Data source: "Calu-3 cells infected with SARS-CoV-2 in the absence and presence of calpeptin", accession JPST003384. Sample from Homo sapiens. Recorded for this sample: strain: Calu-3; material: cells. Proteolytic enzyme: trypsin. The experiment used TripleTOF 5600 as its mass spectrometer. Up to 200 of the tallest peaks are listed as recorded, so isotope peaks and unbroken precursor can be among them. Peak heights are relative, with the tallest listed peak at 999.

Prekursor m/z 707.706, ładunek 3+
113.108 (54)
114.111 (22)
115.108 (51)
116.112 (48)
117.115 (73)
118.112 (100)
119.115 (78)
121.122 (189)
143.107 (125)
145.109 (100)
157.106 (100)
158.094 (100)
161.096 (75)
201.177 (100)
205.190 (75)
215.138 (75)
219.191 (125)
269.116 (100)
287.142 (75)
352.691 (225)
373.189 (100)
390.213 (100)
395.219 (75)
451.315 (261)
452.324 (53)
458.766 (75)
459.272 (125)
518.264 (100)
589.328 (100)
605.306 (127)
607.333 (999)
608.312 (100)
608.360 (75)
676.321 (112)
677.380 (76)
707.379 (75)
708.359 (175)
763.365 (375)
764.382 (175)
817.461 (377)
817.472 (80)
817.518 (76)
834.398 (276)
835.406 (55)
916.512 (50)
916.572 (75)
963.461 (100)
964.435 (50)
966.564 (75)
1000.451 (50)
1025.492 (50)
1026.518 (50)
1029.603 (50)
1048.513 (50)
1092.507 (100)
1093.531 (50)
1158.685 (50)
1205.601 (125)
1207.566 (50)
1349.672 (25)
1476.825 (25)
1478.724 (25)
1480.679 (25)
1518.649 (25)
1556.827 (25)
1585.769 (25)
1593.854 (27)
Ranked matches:
1. (itraq8)-TSNPLVLEEASASQAGSR [high]
Modified residues: an iTRAQ 8-plex tag on the N-terminus
Elemental formula: C81[13C]7H149N26[15N]O33
Bonds covered: 10 of 17
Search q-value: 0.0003
Protein: ATP-binding cassette sub-family F member 3 (ABCF3, Q9NUQ8)
Protein positions: 145-162
Taxon: Homo sapiens
What each peak is: 607.333 b3 | 763.365 y8 | 834.398 y9 | 121.122 reporter | 605.306 y6 | 1205.601 y12 | 118.112 reporter | 158.094 y1-NH3 | 373.189 y4-NH3 | 390.213 y4 | 518.264 y5 | 589.328 b3-H2O | 963.461 y10 | 1092.507 y11 | 817.472 b5 | 119.115 reporter | 117.115 reporter | 835.406 y9 13C | 113.108 reporter | 115.108 reporter | 1158.685 b8 | 116.112 reporter | 114.111 reporter